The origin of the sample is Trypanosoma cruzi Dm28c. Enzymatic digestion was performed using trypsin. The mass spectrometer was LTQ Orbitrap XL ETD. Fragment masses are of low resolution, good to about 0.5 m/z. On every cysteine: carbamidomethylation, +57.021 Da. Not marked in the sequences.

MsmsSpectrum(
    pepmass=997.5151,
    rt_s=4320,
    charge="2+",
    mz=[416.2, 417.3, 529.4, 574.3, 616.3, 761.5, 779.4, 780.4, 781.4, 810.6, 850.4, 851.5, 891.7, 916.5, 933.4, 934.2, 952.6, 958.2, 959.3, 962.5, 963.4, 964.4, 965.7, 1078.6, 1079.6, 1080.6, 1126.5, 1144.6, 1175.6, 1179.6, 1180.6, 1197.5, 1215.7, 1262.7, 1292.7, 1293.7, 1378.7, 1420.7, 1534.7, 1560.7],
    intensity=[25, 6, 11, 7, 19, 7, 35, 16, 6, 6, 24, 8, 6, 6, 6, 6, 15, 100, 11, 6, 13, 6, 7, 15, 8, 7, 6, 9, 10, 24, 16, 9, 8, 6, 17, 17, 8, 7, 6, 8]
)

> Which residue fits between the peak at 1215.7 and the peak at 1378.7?
Observed 163.0, residue mass 163.1, matched to tyrosine (Y).

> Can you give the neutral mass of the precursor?
1993.016 Da, where the mass equals 2 times (m/z − 1.00728).

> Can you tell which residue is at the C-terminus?
The residue is arginine (R).

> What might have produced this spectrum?
SPFELQLTDLAYSLPGSR
Posterior probability: 0.99

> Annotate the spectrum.
y4 = 416.2, y5 = 529.4, y6 = 616.3, y7 = 779.4, y8 = 850.4, y9 = 963.4, y10 = 1078.6, y11 = 1179.6, y12 = 1292.7, y13 = 1420.7, b5 = 574.3, b8 = 916.5, b10 = 1144.6, b11 = 1215.7, b12 = 1378.7, y7-H2O = 761.5, b10-H2O = 1126.5, b11-H2O = 1197.5, b14-H2O = 1560.7, y4 isotope = 417.3, y7 isotope = 780.4, y8 isotope = 851.5, y9 isotope = 964.4, y10 isotope = 1079.6, y11 isotope = 1180.6, y12 isotope = 1293.7

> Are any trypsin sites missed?
Missed cleavages: none.

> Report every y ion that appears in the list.
y4, y5, y6, y7, y8, y9, y10, y11, y12 and y13.

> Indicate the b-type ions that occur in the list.
b5, b8, b10, b11 and b12.

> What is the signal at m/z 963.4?
The ion y9 gives the peak at m/z 963.4; it corresponds to the last 9 residues (LAYSLPGSR), charge 1+.